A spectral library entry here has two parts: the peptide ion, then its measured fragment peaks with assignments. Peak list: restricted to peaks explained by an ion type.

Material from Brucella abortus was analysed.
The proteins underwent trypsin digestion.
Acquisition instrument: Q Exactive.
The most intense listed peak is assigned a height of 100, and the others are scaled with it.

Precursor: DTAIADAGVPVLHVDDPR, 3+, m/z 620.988
	157.134: 5 internal-AI-CO
	175.119: 9 y1
	185.129: 4 internal-AI
	187.072: 2 internal-AD
	189.088: 4 a2
	197.129: 2 internal-VP
	199.072: 25 b2-H2O
	217.082: 5 b2
	244.093: 7 internal-DAG
	255.145: 3 y2-NH3
	270.109: 34 b3-H2O
	272.172: 100 y2
	288.119: 15 b3
	300.155: 2 internal-IAD
	310.212: 1 internal-PVL
	343.163: 1 internal-DAGV
	373.208: 1 a4
	387.202: 1 y3
	401.203: 5 b4
	447.270: 1 internal-PVLH
	467.187: 6 internal-HVDD
	524.284: 2 y9++
	546.340: 3 internal-PVLHV
	738.351: 3 y6
	851.434: 1 y7
	932.496: 1 y8-H2O
	1047.561: 19 y9
Reliability: 99%

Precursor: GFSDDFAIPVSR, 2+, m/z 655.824
	120.081: 52 imm F
	175.120: 18 y1
	177.103: 36 a2
	205.098: 16 b2
	318.095: 9 internal-SDD
	441.250: 5 y4-NH3
	458.274: 100 y4
	571.355: 28 y5
	642.396: 44 y6
	789.466: 36 y7
	904.485: 23 y8
	1106.554: 22 y10
Reliability: 99%